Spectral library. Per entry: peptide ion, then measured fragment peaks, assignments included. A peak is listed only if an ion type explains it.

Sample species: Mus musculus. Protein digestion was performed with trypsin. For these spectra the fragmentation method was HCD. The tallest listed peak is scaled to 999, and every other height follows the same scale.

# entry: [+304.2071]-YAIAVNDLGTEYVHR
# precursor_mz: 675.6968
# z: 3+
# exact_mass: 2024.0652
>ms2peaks
136.076 34 = imm Y
143.118 60 = int(AV-CO)
171.113 36 = int(AV)
175.119 162 = y1
214.119 51 = int(VN)
230.077 106 = int(ND)
312.178 111 = y2
329.146 123 = int(VND)
343.160 35 = int(NDL)
400.182 68 = int(AVND)
411.246 71 = y3
468.278 94 = b1
487.757 39 = y8^2+
539.315 333 = b2
574.309 154 = y4
624.405 33 = a3
652.399 570 = b3
703.352 151 = y5
723.436 999 = b4
804.400 173 = y6
822.505 247 = b5
843.410 60 = y7-H2O
861.421 824 = y7
936.549 41 = b6
974.505 218 = y8
1051.574 222 = b7
1089.531 165 = y9
1186.555 47 = y10-NH3
1203.574 273 = y10
1302.645 37 = y11
Reliability: secure

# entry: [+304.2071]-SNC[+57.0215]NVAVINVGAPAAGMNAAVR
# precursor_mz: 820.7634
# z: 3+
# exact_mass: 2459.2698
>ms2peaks
141.102 68 = int(AP-CO)
169.097 63 = int(AP)
175.119 87 = y1
186.124 55 = int(NV-CO)
214.119 77 = int(NV)
228.134 91 = int(IN)
271.140 38 = int(NVG)
327.203 53 = int(VIN)
479.251 111 = y10^2+
506.290 66 = b2
666.321 81 = b3
718.366 147 = y7
780.363 347 = b4
789.404 136 = y8
851.437 49 = a5
860.441 82 = y9
879.432 255 = b5
940.468 39 = y10-NH3
950.469 507 = b6
957.493 999 = y10
1028.530 128 = y11
1049.537 405 = b7
1085.551 807 = y12
1162.621 103 = b8
1184.620 121 = y13
1276.666 42 = b9
1298.665 206 = y14
1411.751 80 = y15
Reliability: secure